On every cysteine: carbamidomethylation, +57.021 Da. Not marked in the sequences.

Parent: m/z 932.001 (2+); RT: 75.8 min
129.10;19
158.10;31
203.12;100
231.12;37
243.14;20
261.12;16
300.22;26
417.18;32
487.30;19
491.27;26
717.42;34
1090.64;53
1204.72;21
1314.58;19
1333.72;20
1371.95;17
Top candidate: MVADLENPYILITDKK
Probability correct: 0.90
Mods: none
Molecular formula: C84H139N19O26S
Calculated mass: 1861.9859 Da
Bonds covered: 6 of 15
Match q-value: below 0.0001
Protein's organism: Streptococcus pneumoniae
Neutral mass: 1861.987 Da
Fragment annotation:
491.27: y4
1090.64: y9
1204.72: y10
1333.72: y11
231.12: b2
417.18: b4
129.10: y1-18
203.12: a2
261.12: PY internal

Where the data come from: The study covers Streptococcus pneumoniae TIGR4 and Streptococcus pneumoniae D39. Conditions of this sample: strain: D39; genotype: wild type; material: cell lysate; extract: size-exclusion fractions 4-5, >10 kDa, SDS-PAGE band. Digested with trypsin. Acquisition was done on Q Exactive HF.